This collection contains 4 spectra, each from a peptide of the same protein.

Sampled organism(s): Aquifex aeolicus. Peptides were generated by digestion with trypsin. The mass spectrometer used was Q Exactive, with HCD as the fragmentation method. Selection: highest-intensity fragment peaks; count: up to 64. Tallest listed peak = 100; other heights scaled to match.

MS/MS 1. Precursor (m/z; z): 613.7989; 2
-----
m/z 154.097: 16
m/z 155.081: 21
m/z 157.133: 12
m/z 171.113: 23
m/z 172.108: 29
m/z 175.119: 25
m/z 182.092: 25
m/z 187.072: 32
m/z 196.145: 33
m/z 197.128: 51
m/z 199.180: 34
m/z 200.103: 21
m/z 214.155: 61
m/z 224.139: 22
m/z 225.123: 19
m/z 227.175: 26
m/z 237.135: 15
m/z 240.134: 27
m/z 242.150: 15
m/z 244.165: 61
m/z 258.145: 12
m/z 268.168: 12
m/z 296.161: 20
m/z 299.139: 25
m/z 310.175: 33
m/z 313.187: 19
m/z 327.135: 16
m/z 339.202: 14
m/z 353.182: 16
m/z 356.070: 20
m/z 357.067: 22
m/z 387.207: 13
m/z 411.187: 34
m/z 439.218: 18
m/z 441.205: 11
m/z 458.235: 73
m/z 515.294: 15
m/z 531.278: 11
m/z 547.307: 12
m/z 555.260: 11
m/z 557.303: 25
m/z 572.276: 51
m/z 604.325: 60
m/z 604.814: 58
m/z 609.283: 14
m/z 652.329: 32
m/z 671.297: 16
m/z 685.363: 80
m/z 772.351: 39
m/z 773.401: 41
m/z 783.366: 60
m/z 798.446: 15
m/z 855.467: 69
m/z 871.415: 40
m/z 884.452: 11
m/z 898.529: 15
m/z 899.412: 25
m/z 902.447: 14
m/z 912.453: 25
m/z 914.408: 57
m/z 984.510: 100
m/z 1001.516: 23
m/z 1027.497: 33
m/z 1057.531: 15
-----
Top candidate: QAIMMNVEYK 99%
Fragment assignments:
a_2: 172.108
b_2-H2O: 182.092
b_2: 200.103
b_3-NH3: 296.161
y_2: 310.175
b_3: 313.187
y_3: 439.218
y_5: 652.329
b_6-H2O: 671.297
y_6: 783.366
b_8-H2O: 899.412
y_7: 914.408
y_8: 1027.497
Further peaks fit a co-eluting peptide: QIEGLLNPGER (2+), giving y_1 175.119, b_2 242.150, y_4 458.235, y_5 572.276, y_6 685.363, y_7 798.446, y_8 855.467, y_9 984.510

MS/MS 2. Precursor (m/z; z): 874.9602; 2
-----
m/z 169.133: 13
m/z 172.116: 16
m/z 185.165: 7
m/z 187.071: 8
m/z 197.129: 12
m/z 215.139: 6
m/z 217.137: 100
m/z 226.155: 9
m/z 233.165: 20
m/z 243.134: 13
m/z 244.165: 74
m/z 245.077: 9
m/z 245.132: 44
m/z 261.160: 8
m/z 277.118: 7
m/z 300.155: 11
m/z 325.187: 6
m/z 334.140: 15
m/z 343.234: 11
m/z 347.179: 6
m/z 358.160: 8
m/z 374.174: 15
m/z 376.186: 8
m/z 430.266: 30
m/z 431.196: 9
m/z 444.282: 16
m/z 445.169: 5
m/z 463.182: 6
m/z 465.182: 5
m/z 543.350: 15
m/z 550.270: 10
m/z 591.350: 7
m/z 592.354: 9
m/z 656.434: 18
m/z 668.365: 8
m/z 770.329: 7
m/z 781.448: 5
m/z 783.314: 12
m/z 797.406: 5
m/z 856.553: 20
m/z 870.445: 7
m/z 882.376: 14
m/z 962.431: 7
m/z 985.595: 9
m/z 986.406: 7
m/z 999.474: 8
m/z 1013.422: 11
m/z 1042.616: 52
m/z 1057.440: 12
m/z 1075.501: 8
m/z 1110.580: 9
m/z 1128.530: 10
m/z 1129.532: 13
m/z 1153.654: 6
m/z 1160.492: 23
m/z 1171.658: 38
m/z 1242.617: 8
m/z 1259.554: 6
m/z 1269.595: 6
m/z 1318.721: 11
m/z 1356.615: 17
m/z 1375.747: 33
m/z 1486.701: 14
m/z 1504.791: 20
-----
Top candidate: MLEGFEGESILISVPK 99%
Fragment assignments:
VP-CO internal: 169.133
EG internal: 187.071
VP internal: 197.129
LE-CO internal: 215.139
a_2: 217.137
y_2-H2O: 226.155
LE internal: 243.134
y_2: 244.165
b_2: 245.132
FE internal: 277.118
LEG internal: 300.155
EGF internal: 334.140
y_3: 343.234
b_3: 374.174
y_4: 430.266
b_4: 431.196
EGFE internal: 463.182
y_5: 543.350
y_6: 656.434
y_8: 856.553
y_9: 985.595
y_10: 1042.616
y_11-H2O: 1153.654
y_11: 1171.658
y_12: 1318.721
y_13: 1375.747
y_14: 1504.791

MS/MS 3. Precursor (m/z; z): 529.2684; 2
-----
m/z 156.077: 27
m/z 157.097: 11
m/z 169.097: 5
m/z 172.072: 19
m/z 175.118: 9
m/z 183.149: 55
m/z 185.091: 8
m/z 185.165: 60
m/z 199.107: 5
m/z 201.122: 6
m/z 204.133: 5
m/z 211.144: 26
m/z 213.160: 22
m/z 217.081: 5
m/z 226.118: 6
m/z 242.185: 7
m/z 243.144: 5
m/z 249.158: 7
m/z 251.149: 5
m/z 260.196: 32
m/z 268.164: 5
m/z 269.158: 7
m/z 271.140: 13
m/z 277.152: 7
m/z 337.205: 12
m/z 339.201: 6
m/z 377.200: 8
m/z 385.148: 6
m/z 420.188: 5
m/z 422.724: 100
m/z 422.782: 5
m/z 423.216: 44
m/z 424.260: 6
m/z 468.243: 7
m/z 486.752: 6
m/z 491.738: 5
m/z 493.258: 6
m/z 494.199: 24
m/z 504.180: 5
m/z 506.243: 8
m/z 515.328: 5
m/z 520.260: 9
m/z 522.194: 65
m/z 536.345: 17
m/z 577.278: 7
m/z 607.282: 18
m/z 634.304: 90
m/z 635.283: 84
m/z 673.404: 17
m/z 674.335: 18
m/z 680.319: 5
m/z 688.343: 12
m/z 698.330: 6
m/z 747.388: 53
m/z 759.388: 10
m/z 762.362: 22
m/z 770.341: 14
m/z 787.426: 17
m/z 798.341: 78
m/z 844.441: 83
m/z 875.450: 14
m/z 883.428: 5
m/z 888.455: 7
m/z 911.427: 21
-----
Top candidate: [Gln->pyro-Glu]-QGSEHLYLK 98%
Fragment assignments:
y_2-H2O: 242.185
y_2: 260.196
y_5^2: 337.205
a_5: 494.199
b_5-H2O: 504.180
parent-H2O^2: 520.260
b_5: 522.194
y_4: 536.345
a_6: 607.282
b_6: 635.283
y_5: 673.404
b_7: 798.341
a_8: 883.428
b_8: 911.427
Further peaks fit a co-eluting peptide: VLPLGAETEK (2+), giving b_2 213.160, y_3 377.200, y_4 506.243, y_6 634.304, y_7 747.388, y_8 844.441

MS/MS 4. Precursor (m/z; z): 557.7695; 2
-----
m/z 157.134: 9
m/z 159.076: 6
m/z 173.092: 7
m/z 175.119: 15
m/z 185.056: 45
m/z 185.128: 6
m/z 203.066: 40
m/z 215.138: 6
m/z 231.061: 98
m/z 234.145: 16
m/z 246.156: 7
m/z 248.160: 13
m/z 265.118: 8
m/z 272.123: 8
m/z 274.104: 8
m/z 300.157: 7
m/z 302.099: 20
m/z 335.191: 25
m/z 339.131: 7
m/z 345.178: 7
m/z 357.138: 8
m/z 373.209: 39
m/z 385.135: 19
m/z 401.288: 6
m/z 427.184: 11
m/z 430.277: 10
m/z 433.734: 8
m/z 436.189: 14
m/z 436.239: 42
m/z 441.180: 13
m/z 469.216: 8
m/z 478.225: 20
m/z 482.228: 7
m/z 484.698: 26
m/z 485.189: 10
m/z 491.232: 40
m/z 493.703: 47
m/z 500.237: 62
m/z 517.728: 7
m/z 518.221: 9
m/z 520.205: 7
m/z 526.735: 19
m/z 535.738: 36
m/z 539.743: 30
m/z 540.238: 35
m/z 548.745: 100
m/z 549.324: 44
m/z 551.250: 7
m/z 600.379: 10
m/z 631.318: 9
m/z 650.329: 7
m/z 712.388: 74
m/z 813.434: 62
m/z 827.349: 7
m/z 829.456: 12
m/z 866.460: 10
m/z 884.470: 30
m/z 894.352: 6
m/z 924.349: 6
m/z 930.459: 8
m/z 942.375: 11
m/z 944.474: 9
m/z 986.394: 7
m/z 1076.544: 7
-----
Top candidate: DDATYLTSTK 99%
Fragment assignments:
a_2: 203.066
b_2: 231.061
y_2: 248.160
a_3: 274.104
b_3: 302.099
y_3: 335.191
b_4-H2O: 385.135
y_8-H2O^2: 433.734
y_4: 436.239
y_5: 549.324
y_6: 712.388
y_7: 813.434
y_8-H2O: 866.460
y_8: 884.470

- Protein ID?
  Sulfide dehydrogenase, flavoprotein subunit (fccB', O66600).

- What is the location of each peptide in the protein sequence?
  QGSEHLYLK (162-170), MLEGFEGESILISVPK (172-187), DDATYLTSTK (242-251), QAIMMNVEYK (369-378).

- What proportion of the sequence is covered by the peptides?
  Sequence coverage is 11% (45 of 417 residues).